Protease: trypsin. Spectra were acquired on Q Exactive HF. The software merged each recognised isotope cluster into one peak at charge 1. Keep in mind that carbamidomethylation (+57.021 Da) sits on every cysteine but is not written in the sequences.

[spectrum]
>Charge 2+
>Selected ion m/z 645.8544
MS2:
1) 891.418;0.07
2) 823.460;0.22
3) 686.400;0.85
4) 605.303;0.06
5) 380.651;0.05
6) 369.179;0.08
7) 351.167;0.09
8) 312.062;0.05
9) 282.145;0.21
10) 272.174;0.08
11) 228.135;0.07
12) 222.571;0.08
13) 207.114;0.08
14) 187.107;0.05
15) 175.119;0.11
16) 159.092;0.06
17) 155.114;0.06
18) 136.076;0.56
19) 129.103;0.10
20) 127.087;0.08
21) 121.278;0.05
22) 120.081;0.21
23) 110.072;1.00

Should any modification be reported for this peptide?
Yes, it carries cyclisation to pyroglutamate on the N-terminus.

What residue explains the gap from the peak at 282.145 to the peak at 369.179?
The residue mass of serine (S) is 87.032, which matches the gap of 87.034.

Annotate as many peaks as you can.
y1 +R 175.119; y2 +P 272.174; y6 686.400; y7 +H 823.460; b3 +(-17.03)-QAV 282.145; b4 +S 369.179; b6 +VH 605.303; b4-H2O 351.167; internal-VS 187.107; imm(H) 110.072; imm(F) 120.081

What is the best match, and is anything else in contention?
(-17.03)-QAVSVHPGFLPR, probability 99%

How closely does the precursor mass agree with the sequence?
theoretical_mz=645.8513; error=+4.8 ppm.

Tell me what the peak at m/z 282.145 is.
For m/z 282.145, the assignment is b3: the first 3 residues (QAV), charge 1+.